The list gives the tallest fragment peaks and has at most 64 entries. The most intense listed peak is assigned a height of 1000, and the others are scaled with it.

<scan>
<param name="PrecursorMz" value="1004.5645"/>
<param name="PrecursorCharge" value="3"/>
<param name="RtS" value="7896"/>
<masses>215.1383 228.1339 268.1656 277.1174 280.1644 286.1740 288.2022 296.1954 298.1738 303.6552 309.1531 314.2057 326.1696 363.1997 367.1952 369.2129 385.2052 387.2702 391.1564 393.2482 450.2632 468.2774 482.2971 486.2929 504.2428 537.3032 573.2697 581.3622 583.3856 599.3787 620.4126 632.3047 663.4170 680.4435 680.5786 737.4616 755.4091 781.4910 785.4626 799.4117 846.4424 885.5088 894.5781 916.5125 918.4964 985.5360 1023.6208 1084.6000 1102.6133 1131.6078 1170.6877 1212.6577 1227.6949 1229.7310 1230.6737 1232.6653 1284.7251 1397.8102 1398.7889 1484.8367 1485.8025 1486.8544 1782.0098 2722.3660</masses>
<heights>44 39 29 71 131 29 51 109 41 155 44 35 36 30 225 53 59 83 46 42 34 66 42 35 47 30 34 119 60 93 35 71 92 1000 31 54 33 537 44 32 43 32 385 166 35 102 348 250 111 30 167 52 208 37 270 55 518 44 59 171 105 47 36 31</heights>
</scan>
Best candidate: VTLATLK[Carboxymethyl]MSVQPTVSLGGFEITPPVVLR, likely
What each peak is: 215.1383 TL internal | 228.1339 VQ internal | 268.1656 TLA-H2O internal | 277.1174 FE internal | 280.1644 PTV-H2O internal | 286.1740 TLA internal | 288.2022 y2 | 296.1954 b3-H2O | 298.1738 PTV internal | 314.2057 b3 | 385.2052 PTVS internal | 387.2702 y3 | 393.2482 PPVV internal | 468.2774 b5-H2O | 486.2929 b5 | 581.3622 b6-H2O | 583.3856 y5 | 599.3787 b6 | 663.4170 y6-NH3 | 680.4435 y6 | 755.4091 b14-H2O^2 | 781.4910 y7 | 785.4626 b7 | 894.5781 y8 | 916.5125 b8 | 985.5360 b9-H2O | 1023.6208 y9 | 1084.6000 b10-H2O | 1102.6133 b10 | 1170.6877 y10 | 1212.6577 b11-H2O | 1227.6949 y11 | 1230.6737 b11 | 1284.7251 y12 | 1397.8102 y13 | 1484.8367 y14 | 1782.0098 y17

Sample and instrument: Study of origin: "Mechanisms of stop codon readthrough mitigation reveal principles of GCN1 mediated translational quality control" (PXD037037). The study's record names Caenorhabditis elegans and Homo sapiens. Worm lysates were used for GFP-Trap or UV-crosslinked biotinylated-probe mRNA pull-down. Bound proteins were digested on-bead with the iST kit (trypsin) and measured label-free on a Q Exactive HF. Proteins were cut into peptides with trypsin. The mass spectrometer used was Q Exactive HF, with HCD as the fragmentation method.